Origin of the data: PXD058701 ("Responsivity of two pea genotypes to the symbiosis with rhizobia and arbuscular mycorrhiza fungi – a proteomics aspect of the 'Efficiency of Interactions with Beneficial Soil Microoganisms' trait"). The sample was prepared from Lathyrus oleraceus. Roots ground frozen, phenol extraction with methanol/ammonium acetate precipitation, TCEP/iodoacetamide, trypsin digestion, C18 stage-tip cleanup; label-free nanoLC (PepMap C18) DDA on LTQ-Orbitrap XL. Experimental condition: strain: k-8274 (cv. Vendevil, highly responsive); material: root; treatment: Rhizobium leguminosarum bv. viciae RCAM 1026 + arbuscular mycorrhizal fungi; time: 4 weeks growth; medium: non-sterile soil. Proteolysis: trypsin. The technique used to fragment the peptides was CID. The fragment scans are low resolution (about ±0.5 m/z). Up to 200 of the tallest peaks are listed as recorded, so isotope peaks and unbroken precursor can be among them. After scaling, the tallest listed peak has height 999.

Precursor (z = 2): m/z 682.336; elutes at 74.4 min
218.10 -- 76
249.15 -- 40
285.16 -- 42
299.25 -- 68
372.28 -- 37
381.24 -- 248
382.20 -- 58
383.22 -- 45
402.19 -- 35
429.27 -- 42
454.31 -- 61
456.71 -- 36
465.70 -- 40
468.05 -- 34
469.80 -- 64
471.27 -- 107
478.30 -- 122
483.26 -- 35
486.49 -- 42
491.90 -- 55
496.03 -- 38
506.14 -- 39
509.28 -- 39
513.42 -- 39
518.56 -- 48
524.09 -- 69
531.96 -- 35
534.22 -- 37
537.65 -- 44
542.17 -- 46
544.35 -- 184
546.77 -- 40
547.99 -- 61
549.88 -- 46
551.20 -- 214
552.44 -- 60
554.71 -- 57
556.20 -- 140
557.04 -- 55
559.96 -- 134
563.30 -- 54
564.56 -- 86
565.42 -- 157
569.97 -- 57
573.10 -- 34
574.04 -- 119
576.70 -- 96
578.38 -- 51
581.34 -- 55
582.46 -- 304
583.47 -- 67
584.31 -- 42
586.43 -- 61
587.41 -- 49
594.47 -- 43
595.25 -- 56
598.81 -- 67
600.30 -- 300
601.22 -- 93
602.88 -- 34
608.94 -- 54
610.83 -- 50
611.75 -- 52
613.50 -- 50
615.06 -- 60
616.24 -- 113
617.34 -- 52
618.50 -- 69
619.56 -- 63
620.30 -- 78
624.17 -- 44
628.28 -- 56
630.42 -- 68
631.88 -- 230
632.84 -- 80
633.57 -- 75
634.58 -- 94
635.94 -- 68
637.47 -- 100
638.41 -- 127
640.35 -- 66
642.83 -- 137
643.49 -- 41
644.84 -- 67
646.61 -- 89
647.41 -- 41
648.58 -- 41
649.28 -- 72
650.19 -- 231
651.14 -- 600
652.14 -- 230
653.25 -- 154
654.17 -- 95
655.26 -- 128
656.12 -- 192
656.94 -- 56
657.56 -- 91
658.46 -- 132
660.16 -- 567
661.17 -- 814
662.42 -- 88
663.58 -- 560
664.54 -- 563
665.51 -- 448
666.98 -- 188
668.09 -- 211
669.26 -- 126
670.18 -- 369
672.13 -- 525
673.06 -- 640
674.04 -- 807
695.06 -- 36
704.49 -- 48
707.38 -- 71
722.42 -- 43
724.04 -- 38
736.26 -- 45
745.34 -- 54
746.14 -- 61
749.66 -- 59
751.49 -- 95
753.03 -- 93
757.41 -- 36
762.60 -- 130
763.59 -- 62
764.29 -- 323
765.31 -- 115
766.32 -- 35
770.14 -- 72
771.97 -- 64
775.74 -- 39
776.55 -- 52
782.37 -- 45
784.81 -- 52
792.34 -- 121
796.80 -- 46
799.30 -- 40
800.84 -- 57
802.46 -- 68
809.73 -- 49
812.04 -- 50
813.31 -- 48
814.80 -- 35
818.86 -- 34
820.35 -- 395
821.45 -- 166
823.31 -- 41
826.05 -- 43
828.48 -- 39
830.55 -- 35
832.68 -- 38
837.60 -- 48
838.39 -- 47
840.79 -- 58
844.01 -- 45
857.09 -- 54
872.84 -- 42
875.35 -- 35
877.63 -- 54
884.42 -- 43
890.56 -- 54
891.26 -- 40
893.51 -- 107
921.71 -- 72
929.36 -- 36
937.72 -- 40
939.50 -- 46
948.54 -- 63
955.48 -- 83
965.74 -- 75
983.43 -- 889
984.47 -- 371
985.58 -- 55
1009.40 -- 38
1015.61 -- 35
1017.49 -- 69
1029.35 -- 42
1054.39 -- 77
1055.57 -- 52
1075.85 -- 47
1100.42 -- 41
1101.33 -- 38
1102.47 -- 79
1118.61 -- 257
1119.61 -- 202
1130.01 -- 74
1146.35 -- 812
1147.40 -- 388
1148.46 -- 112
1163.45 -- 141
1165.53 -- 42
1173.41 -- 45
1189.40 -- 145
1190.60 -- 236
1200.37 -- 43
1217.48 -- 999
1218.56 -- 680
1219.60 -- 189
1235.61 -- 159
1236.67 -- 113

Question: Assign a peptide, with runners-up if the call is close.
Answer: TVNREGYYYAK - near certain, 99%

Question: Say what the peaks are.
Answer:
y2: 218.10
y3: 381.24
y3 iso1: 382.20
b4: 471.27
y4: 544.35
y9++: 582.46
b5: 600.30
b5 iso1: 601.22
y10++: 631.88
p-H2O++: 673.06
y5: 707.38
y6: 764.29
y6 iso1: 765.31
a7: 792.34
b7: 820.35
b7 iso1: 821.45
y7-H2O: 875.35
y7: 893.51
b8: 983.43
b8 iso1: 984.47
b9: 1146.35
b9 iso1: 1147.40
y9: 1163.45
b10: 1217.48
b10 iso1: 1218.56

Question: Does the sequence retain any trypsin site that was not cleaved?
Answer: 1 missed: after R4.